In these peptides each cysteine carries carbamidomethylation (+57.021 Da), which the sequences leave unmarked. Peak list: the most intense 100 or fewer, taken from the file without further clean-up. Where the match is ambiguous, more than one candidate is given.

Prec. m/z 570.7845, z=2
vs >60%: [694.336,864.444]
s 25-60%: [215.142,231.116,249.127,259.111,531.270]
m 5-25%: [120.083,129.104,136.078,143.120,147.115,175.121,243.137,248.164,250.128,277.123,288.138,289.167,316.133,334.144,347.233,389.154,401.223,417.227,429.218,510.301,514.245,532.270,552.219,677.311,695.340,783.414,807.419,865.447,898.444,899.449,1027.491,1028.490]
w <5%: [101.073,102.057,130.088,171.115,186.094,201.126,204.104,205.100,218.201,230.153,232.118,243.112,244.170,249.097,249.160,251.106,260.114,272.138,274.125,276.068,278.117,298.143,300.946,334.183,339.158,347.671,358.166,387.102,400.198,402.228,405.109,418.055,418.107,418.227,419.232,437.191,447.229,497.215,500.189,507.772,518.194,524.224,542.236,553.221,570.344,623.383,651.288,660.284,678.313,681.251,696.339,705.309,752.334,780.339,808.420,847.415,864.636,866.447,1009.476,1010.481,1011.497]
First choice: EFGLYNQNR
Probability: 0.99
Mods: none | Precursor mass error: +16.2 ppm | Explained intensity: 64% | Bond coverage: 7 of 8 | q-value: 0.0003 | Taxon: Carnobacterium maltaromaticum | Precursor neutral mass: 1139.554 Da
Fragment annotation: 175.121 is y1 +R | 289.167 is y2 +N | 417.227 is y3 +Q | 531.270 is y4 +N | 694.336 is y5 +Y | 347.671 is y5²⁺ | 807.419 is y6 +L | 864.444 is y7 +G | 277.123 is b2 +EF | 334.144 is b3 +G | 447.229 is b4 +L | 272.138 is y2-NH3 | 400.198 is y3-NH3 | 514.245 is y4-NH3 | 677.311 is y5-NH3 | 339.158 is y5-NH3²⁺ | 847.415 is y7-NH3 | 259.111 is b2-H2O | 316.133 is b3-H2O | 429.218 is b4-H2O | 102.057 is a1 | 249.127 is a2 | 419.232 is a4 | 143.120 is int GL-CO | 171.115 is int GL | 205.100 is int FG | 243.112 is int NQ | 278.117 is int YN | 334.183 is int GLY | 101.073 is Q immonium | 120.083 is F immonium | 136.078 is Y immonium | 250.128 is a2 13C | 260.114 is b2-H2O 13C | 418.227 is y3 13C | 532.270 is y4 13C | 678.313 is y5-NH3 13C | 695.340 is y5 13C | 696.339 is y5 13C2 | 808.420 is y6 13C | 865.447 is y7 13C | 866.447 is y7 13C2
Another precursor seems to contribute: IEDCLYVTK, 2+, precursor 570.79. Ions: 147.115 is y1 | 243.137 is b2 | 248.164 is y2 | 347.233 is y3 | 358.166 is b3 | 510.301 is y4 | 518.194 is b4 | 623.383 is y5 | 783.414 is y6 | 898.444 is y7 | 1027.491 is y8

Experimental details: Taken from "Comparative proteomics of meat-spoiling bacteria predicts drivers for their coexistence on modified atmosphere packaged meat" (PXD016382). The sample: material: bacterial cells; medium: meat simulation medium; time: exponential growth phase. Peptides were produced with trypsin as the protease. How were the spectra acquired? On Q Exactive HF-X, using HCD.